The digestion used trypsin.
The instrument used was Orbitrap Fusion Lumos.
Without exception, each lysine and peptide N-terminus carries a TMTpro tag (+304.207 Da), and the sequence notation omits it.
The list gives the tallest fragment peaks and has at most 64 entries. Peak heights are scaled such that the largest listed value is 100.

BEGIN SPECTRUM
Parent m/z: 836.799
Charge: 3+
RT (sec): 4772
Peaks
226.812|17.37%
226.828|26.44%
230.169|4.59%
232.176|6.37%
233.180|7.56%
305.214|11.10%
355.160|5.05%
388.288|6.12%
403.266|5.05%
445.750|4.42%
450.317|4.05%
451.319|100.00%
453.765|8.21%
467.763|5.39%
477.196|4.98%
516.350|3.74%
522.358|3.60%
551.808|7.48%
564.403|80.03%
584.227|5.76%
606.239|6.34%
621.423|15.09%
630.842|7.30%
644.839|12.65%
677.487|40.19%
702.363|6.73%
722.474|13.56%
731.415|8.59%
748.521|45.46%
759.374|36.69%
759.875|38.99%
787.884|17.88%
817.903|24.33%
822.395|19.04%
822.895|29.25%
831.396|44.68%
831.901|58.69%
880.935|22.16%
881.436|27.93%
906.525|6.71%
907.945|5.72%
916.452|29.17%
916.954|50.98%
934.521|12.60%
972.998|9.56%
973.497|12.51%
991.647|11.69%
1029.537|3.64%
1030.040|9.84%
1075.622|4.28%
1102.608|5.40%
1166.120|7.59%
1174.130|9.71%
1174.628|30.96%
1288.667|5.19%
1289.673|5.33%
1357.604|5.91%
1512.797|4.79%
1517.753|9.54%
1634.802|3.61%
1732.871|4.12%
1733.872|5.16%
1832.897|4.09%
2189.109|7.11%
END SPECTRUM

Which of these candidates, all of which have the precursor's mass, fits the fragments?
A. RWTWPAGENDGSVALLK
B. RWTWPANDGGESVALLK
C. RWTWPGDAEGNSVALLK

Option A: RWTWPAGENDGSVALLK. Tally of matched b and y ions: 19 for A, 14 for B and 13 for C.

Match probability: 0.99
Peaks accounted for: [(305.21, "tag ion"), (355.16, "PAGE internal"), (451.32, "y1"), (467.76, "b4++"), (551.81, "b6++"), (564.40, "y2"), (584.23, "PAGEND internal"), (644.84, "b8++"), (677.49, "y3"), (731.42, "b3-NH3"), (748.52, "y4"), (759.37, "b10++"), (759.88, "b10++ isotope"), (787.88, "b11++"), (822.40, "b12-H2O++"), (822.90, "b12-NH3++"), (831.40, "b12++"), (831.90, "b12++ isotope"), (880.94, "b13++"), (881.44, "b13++ isotope"), (906.53, "a4"), (907.95, "b14-NH3++"), (916.45, "b14++"), (916.95, "b14++ isotope"), (934.52, "b4"), (973.00, "b15++"), (973.50, "b15++ isotope"), (991.65, "y7"), (1029.54, "b16++"), (1102.61, "b6"), (1288.67, "b8"), (1289.67, "b8 isotope"), (1517.75, "b10")]